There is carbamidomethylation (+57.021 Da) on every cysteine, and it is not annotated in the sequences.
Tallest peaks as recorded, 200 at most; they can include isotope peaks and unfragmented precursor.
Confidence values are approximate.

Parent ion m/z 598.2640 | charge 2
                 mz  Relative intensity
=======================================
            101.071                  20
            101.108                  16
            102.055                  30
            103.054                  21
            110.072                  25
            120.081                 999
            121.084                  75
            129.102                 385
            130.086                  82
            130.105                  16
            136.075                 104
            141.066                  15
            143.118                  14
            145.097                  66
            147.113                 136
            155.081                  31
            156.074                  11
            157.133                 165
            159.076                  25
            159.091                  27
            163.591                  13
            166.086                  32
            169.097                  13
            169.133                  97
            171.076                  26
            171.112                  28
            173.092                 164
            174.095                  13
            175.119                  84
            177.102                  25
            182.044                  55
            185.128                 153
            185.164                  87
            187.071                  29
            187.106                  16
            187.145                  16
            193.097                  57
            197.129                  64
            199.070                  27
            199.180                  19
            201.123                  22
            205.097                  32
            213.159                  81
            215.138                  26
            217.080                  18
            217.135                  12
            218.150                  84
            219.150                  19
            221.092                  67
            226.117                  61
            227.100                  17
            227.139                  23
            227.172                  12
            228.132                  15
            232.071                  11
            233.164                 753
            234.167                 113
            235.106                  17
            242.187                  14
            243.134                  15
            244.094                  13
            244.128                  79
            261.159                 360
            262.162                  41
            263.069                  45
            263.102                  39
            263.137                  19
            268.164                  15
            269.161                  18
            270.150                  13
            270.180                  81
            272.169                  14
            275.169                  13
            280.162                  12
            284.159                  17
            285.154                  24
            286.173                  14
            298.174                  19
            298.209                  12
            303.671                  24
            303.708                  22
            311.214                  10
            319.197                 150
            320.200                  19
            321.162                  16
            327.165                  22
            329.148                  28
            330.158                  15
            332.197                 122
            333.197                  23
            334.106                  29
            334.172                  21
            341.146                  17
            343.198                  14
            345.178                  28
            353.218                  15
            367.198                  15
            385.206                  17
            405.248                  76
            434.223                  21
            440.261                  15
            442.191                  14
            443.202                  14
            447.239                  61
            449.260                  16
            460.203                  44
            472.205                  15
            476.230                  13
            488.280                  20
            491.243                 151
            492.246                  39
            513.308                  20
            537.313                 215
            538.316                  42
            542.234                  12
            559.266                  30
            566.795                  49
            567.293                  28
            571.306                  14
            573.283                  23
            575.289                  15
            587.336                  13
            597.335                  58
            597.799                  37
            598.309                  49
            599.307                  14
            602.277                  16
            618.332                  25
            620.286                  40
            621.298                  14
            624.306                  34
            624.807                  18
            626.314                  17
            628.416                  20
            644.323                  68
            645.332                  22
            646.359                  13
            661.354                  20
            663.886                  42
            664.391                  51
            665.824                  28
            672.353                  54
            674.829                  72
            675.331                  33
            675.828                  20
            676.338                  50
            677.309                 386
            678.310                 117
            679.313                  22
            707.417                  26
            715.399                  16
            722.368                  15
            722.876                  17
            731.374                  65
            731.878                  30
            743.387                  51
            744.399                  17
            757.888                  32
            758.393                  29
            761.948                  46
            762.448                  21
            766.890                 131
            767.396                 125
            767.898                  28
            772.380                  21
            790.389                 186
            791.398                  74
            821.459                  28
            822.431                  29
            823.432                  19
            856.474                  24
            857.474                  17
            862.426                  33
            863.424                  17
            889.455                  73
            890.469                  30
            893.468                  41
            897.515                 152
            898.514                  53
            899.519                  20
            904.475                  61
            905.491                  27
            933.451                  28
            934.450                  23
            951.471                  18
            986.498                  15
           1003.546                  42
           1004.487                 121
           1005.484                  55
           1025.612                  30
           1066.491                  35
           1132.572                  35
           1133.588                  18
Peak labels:
y1 +R	175.119
y4 +VWD	575.289
y5 +T	676.338
y6 +W	862.426
y7 +A	933.451
b2 +DM[+15.9949]	263.069
b3 +A	334.106
y5-NH3²⁺	330.158
b2-CH4SO	199.070
imm(W)	159.091
y6 13C	863.424
y7 13C	934.450
First choice: DM[+15.9949]AWTVWDR
Confidence: good, 90%
Lower-ranked matches: n/a
Modifications: oxidation on M2; Molecular formula: C53H74N14O16S; Intensity explained: 4%; Bond coverage: 5 of 8; Measured neutral mass: 1194.513 Da; Order taken from the database: D1-M2, V6-D8
Likely co-fragmented peptide: FLALTDKDVLGEGDTAK (3+), giving y1 147.113, y2 218.150, b2 261.159, y3 319.197, b3 332.197, y4 434.223, y5 491.243, y6 620.286, b6 661.354, y7 677.309, y8 790.389, y9 889.455, b8 904.475, b9 1003.546, y10 1004.487

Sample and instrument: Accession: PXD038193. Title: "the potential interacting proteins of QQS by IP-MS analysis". Sample from Arabidopsis thaliana. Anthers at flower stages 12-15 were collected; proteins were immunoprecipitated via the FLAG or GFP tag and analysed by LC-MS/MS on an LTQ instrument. Sample conditions: material: anthers; time: flower stage 12-15; genotype: wild type; extract: anti-FLAG immunoprecipitation. Digest: trypsin. Which instrument and fragmentation? LTQ and HCD.